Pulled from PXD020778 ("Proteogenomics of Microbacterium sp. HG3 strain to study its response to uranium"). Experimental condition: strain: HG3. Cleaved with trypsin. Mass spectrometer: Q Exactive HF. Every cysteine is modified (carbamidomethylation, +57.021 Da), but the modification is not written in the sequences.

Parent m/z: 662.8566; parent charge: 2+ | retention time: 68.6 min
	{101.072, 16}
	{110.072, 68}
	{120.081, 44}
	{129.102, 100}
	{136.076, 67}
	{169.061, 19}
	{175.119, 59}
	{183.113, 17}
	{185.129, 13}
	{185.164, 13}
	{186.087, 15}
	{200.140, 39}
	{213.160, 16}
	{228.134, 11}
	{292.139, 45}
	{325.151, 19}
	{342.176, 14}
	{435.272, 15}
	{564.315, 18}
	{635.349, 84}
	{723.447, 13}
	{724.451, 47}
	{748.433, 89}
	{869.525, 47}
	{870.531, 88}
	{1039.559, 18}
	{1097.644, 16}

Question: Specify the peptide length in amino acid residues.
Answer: Number of residues: 12.

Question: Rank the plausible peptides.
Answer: LGDPGHIAELFR
Probability: 0.99
Lower-ranked matches: none close

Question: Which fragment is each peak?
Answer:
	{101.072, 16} ?
	{110.072, 68} imm H
	{120.081, 44} imm F
	{129.102, 100} ?
	{136.076, 67} ?
	{169.061, 19} ?
	{175.119, 59} y_1
	{183.113, 17} ?
	{185.129, 13} ?
	{185.164, 13} ?
	{186.087, 15} ?
	{200.140, 39} ?
	{213.160, 16} ?
	{228.134, 11} ?
	{292.139, 45} int(PGH)
	{325.151, 19} ?
	{342.176, 14} ?
	{435.272, 15} y_3
	{564.315, 18} y_4
	{635.349, 84} y_5
	{723.447, 13} ?
	{724.451, 47} ?
	{748.433, 89} y_6
	{869.525, 47} ?
	{870.531, 88} ?
	{1039.559, 18} y_9
	{1097.644, 16} ?

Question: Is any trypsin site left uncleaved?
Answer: Zero missed sites.

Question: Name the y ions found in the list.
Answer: y1, y3, y4, y5, y6 and y9.